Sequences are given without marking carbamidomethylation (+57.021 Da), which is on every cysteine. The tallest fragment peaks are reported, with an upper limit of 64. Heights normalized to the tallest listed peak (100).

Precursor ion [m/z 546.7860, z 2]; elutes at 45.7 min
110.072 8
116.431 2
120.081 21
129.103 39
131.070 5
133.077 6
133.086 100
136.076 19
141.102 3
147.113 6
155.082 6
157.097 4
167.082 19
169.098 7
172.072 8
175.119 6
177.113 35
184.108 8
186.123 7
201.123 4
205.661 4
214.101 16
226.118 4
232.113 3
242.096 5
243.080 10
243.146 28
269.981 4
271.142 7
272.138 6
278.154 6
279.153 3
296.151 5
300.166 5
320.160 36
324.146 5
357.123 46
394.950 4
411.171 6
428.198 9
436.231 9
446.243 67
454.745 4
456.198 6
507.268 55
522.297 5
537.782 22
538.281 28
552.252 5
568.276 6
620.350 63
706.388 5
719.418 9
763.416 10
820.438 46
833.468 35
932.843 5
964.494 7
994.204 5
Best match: QMNVLAFNR - 0.99
Formula: C47H77N15O13S
Monoisotopic mass: 1091.5546 Da
Precursor mass error: +2.6 ppm
Cleavages seen: 7 of 8
From protein: V-type proton ATPase subunit d 2 (ATP6V0D2, Q8N8Y2)
Measured neutral mass: 1091.557 Da
Residues the ladder does not order: F7-N8
Ions assigned:
y1 175.119
y3 436.231
y4 507.268
y5 620.350
y6 719.418
y7 833.468
y8 964.494
y2-NH3 272.138
b2-H2O 242.096
b2-NH3 243.080
b3-NH3 357.123
b4-NH3 456.198
a2 232.113
precursor-H2O²⁺ 537.782
precursor-NH3²⁺ 538.281
internal-LAFN 446.243
immonium F 120.081

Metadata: Derived from Homo sapiens. Spectra were acquired by HCD fragmentation.